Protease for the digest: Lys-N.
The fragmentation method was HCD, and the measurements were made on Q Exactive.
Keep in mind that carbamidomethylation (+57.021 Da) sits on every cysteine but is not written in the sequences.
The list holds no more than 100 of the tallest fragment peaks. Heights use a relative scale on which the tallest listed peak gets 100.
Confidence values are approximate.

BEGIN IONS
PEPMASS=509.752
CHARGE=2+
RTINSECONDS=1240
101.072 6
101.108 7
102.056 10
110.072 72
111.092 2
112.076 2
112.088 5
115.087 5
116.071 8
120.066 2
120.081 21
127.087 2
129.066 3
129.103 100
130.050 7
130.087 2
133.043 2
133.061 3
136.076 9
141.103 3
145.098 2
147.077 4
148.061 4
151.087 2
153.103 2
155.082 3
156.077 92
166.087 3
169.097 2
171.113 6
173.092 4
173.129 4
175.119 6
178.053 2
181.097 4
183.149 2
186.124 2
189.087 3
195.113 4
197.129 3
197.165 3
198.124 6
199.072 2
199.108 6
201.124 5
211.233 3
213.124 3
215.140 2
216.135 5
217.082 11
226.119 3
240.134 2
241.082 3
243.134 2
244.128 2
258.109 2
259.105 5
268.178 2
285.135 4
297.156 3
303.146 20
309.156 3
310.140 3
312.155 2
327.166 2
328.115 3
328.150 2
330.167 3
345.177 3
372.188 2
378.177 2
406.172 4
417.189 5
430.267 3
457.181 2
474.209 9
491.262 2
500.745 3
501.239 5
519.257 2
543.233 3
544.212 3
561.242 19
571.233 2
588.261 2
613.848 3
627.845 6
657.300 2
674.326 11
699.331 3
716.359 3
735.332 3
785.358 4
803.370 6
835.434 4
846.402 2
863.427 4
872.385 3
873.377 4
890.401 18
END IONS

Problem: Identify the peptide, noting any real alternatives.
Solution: KSELSGNFH (0.99)

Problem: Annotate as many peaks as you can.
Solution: 156.077 y1+ | 110.072 imm H | 120.081 imm F | 303.146 y2+ | 561.242 y5+ | 890.401 y8+ | 674.326 y6+ | 217.082 internal-SE | 102.056 imm E | 474.209 y4+ | 101.108 a1+ | 198.124 b2-H2O+ | 803.370 y7+ | 199.108 b2-NH3+ | 216.135 b2+ | 259.105 internal-SGN | 501.239 precursor-NH3++ | 201.124 internal-LS | 417.189 y3+ | 285.135 y2-H2O+ | 173.129 internal-LS-CO | 873.377 y8-NH3+ | 406.172 internal-SGNF | 863.427 b8+ | 785.358 y7-H2O+ | 835.434 a8+ | 345.177 b3+ | 716.359 b7+ | 330.167 internal-SEL | 500.745 precursor-H2O++ | 872.385 y8-H2O+ | 544.212 y5-NH3+ | 543.233 y5-H2O+ | 699.331 b7-NH3+ | 189.087 internal-SE-CO | 327.166 b3-H2O+ | 372.188 internal-LSGN | 328.150 b3-NH3+ | 312.155 internal-SEL-H2O | 215.140 internal-EL-CO | 199.072 internal-SE-H2O | 243.134 internal-EL | 657.300 y6-NH3+ | 457.181 y4-NH3+ | 846.402 b8-NH3+

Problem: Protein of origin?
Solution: Uncharacterized protein (BOX15_Mlig017507g1, A0A267GB27), residues 65 to 73; it is shared, with other genes numbering 1.